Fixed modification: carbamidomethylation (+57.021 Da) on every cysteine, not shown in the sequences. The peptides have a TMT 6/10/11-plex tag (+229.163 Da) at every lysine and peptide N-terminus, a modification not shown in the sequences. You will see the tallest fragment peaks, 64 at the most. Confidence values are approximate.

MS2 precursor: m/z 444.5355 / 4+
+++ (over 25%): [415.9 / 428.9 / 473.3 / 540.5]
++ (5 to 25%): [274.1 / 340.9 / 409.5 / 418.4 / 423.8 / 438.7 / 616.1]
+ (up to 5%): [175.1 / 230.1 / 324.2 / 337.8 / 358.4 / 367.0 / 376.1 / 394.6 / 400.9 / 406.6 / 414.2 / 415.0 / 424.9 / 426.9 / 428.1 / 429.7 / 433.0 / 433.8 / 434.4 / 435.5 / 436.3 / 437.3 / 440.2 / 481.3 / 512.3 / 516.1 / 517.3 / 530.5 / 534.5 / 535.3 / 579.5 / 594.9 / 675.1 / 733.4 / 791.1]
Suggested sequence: KQDDPKK
Posterior probability: 99%
Also possible: none
Theoretical neutral mass: 1774.1124 Da; Matched intensity: 47%; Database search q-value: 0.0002; Organism: Mus musculus; Precursor neutral mass: 1774.113 Da; Stretches of unproven order: K1-K6
Annotated peaks: y1+ (376.1) | b3++ or y3++ (415.9) | precursor-H2O++++ (440.2) | y4++ or b4++ (473.3)

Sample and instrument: Source organism: Mus musculus. Proteins were proteolysed with trypsin. Ion dissociation was performed by CID. Fragment m/z values are accurate only to about 0.5.